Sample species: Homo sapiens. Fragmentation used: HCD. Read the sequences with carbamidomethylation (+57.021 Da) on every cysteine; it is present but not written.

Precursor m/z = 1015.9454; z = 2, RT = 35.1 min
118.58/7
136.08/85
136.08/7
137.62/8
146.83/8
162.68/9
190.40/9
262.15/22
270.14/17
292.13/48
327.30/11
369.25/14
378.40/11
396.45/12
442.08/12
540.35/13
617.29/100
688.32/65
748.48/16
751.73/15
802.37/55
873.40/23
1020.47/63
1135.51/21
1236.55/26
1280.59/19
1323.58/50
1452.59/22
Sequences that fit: {"YQTSVESTDFANAPEESR": "high"}
PTMs: none; Chemical formula: C85H127N23O35; Matched intensity: 73%; Cleavages seen: 10 of 17; Protein match: Serpin B4 (SERPINB4, P48594); Organism: Homo sapiens
Labelled peaks: 136.08 (imm Y) | 262.15 (y2) | 292.13 (b2) | 617.29 (y5) | 688.32 (y6) | 802.37 (y7) | 873.40 (y8) | 1020.47 (y9) | 1135.51 (y10) | 1236.55 (y11) | 1323.58 (y12)